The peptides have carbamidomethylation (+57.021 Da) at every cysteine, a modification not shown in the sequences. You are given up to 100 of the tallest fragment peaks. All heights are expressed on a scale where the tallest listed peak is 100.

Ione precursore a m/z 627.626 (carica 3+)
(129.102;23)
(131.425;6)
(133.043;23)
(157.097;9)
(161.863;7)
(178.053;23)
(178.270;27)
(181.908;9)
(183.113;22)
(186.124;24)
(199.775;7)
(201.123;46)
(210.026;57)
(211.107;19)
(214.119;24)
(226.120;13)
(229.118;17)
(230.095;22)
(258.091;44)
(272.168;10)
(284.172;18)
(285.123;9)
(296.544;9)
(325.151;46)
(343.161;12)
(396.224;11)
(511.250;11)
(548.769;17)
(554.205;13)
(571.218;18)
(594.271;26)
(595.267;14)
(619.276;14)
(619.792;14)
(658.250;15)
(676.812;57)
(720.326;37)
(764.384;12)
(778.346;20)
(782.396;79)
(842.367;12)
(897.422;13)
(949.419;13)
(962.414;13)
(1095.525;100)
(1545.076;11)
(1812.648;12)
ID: EVNVSPCPTDPCQLHK (confidence 0.99)
PTMs: only the fixed ones
Calculated monoisotopic mass: 1879.8557 Da
Intensity explained: 61%
Bond coverage: 8 of 15
Protein match: NPC intracellular cholesterol transporter 2 (Npc2, Q9Z0J0)
Species: Mus musculus
Precursor neutral mass: 1879.856 Da
Identified fragments: 129.102 -> y1-H2O, 133.043 -> immonium C(cam), 186.124 -> int VN-CO, 201.123 -> a2, 211.107 -> b2-H2O, 214.119 -> int VN, 229.118 -> b2, 230.095 -> int PC-CO, 258.091 -> int PC, 284.172 -> y2, 325.151 -> b3-H2O, 343.161 -> b3, 511.250 -> b5-H2O, 571.218 -> int PCPTD, 619.276 -> y10-H2O++, 676.812 -> y11++, 720.326 -> y12++, 782.396 -> y6, 897.422 -> y7, 1095.525 -> y9

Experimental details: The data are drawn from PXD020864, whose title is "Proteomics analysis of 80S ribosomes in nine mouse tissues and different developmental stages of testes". organism=Mus musculus. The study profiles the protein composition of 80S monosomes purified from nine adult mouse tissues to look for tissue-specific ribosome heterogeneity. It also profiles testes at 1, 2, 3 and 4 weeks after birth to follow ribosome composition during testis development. Conditions of this sample: material: kidney; time: adult; extract: 80S ribosome (monosome) proteins. Digestion: trypsin. Fragment spectra were generated by HCD and measured on Orbitrap Fusion Lumos.